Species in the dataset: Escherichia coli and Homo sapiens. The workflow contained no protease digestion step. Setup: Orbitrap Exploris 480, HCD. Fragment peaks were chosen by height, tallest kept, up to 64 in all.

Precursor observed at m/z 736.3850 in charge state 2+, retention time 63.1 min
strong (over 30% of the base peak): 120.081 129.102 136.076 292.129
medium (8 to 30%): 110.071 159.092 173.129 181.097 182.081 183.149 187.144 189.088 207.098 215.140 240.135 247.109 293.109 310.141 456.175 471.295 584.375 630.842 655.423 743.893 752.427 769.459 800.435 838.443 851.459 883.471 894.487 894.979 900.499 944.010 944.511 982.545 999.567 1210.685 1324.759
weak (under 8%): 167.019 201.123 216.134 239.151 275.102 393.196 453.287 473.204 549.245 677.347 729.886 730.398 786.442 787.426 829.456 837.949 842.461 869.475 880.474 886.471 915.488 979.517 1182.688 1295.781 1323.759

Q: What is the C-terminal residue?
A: Residue: tyrosine (Y).

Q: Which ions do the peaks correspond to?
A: 182.081 = y1; 310.141 = y2; 473.204 = y3; 471.295 = b5; 584.375 = b6; 769.459 = b8; 900.499 = b9; 999.567 = b10; 292.129 = y2-H2O; 456.175 = y3-NH3; 453.287 = b5-H2O; 752.427 = b8-NH3; 883.471 = b9-NH3; 982.545 = b10-NH3; 136.076 = imm. Y

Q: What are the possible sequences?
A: AASKLLANMVYQY
Assignment confidence: 99%

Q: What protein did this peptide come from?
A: Proteasome subunit beta type-5 (PSMB5, P28074, Homo sapiens), residues 137 to 149.

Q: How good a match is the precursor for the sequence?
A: Calculated m/z: 736.3843; error: +0.9 ppm.

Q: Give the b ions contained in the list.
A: b5, b6, b8, b9 and b10.

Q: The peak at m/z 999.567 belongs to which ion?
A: The ion at m/z 999.567 is b10, corresponding to the first 10 residues (AASKLLANMV), charge 1+.